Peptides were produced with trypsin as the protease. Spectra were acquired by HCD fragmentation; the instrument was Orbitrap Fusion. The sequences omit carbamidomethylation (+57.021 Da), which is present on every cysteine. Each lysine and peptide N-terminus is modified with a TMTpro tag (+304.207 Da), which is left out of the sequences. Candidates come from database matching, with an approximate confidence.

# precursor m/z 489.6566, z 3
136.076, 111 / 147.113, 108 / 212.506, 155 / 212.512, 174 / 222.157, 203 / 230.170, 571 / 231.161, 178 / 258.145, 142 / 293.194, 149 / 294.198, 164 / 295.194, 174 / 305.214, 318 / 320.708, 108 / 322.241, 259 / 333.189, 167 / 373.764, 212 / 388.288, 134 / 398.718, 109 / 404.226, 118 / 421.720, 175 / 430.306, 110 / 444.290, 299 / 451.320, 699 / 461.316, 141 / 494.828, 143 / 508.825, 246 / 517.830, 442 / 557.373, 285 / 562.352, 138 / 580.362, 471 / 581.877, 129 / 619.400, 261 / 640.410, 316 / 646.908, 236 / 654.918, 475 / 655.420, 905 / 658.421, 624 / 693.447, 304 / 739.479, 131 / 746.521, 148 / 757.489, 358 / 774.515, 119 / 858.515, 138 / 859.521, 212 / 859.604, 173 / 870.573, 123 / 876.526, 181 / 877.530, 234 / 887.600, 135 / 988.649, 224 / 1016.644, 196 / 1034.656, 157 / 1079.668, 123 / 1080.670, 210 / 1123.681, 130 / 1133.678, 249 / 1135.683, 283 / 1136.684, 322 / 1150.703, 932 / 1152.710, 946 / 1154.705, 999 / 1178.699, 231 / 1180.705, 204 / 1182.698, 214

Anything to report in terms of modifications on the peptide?
No, none.

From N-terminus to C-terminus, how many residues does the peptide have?
It contains 7 residues.

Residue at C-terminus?
Lysine, i.e. K.

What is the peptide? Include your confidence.
RLTVLEK
Assignment confidence: probable

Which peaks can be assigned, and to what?
451.320 is y1 | 658.421 is b3-NH3 | 580.362 is y2 | 757.489 is b4-NH3 | 305.214 is cleaved tag | 693.447 is y3 | 557.373 is b2-NH3 | 508.825 is b6(2+) | 988.649 is a6 | 1016.644 is b6 | 231.161 is b1(2+) | 859.604 is a5 | 746.521 is a4 | 461.316 is b1 | 562.352 is y2-H2O | 887.600 is b5 | 870.573 is b5-NH3 | 774.515 is b4

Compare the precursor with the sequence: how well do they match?
Against the calculated m/z of 489.6565, the error is +0.2 ppm.